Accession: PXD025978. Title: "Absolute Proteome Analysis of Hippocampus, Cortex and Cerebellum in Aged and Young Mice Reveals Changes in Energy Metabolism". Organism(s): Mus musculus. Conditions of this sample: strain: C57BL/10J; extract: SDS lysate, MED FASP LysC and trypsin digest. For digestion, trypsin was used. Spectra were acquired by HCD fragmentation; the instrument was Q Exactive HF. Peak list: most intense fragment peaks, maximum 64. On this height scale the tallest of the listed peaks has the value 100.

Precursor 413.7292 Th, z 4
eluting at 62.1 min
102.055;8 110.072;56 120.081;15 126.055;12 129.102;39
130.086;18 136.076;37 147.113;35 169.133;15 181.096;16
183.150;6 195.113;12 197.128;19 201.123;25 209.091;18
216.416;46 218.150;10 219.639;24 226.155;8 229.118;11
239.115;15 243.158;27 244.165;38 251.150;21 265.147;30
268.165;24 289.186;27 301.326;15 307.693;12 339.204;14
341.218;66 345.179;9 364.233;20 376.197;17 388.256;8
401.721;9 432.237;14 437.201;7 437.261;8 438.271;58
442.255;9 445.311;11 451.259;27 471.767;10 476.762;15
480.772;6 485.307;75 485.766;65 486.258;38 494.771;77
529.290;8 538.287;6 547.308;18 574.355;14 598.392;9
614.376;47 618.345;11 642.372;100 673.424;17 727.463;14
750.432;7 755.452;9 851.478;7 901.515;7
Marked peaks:
ion	m/z
y1	147.113
y2	244.165
y3	341.218
y4	438.271
y4 2+	219.639
b2	239.115
b5 2+	345.179
b6 2+	401.721
b7 2+	451.259
b8 2+	494.771
y1-H2O	129.102
y1-NH3	130.086
y2-H2O	226.155
b7-H2O 2+	442.255
b8-H2O 2+	485.766
b8-NH3 2+	486.258
imm(E)	102.055
imm(H)	110.072
imm(F)	120.081
Leading candidate: HTFFRLVSPEPPPK
Probability: 99%
Lower-ranked matches: none
Mods: none | Calculated mass: 1650.8882 Da | Precursor error: -0.3 ppm | Bonds covered: 9 of 13 | Protein match: Band 4.1-like protein 1 (Epb41l1, Q9Z2H5) | Residues: 371-384 | Taxon: Mus musculus | Measured neutral mass: 1650.888 Da | Peptide ends: one end was not made by the enzyme | Order not shown by the fragments: H1-T2, F3-R5, P9-E10